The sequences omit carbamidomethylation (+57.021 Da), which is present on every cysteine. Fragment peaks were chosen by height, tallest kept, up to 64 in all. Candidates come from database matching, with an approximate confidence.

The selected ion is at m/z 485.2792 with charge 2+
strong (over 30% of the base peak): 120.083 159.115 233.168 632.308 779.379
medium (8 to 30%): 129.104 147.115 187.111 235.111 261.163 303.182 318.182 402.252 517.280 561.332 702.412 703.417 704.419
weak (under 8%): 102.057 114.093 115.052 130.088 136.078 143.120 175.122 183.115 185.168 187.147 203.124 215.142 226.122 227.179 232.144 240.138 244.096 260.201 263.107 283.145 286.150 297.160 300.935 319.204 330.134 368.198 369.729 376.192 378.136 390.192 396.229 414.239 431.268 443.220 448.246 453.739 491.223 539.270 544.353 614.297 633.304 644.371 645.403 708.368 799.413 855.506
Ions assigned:
mz,ion
147.115,y1 +K
261.163,y2 +N
318.182,y3 +G
431.268,y4 +L
544.353,y5 +L
855.506,y8 +EVT(-18.01)
115.052,b2 +GG
244.096,b3 +E
129.104,y1-H2O
130.088,y1-NH3
414.239,y4-NH3
102.057,E immonium
Sequence: GGEVT(-18.01)LLGNK
Conf.: less likely, 15%
Next best: GGE(-18.01)VTLLGNK [less likely, 10%]
The fragments leave the site open.

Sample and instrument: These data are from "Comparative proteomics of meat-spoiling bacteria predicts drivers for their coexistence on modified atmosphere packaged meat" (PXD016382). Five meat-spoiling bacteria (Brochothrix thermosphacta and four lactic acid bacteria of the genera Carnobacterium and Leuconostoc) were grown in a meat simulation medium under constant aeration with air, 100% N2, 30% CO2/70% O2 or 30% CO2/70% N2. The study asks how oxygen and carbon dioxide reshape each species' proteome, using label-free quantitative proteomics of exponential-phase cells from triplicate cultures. Recorded for this sample: material: bacterial cells; medium: meat simulation medium; time: exponential growth phase. Digested with trypsin. Peptides were fragmented with HCD and the spectra were recorded on Q Exactive HF-X.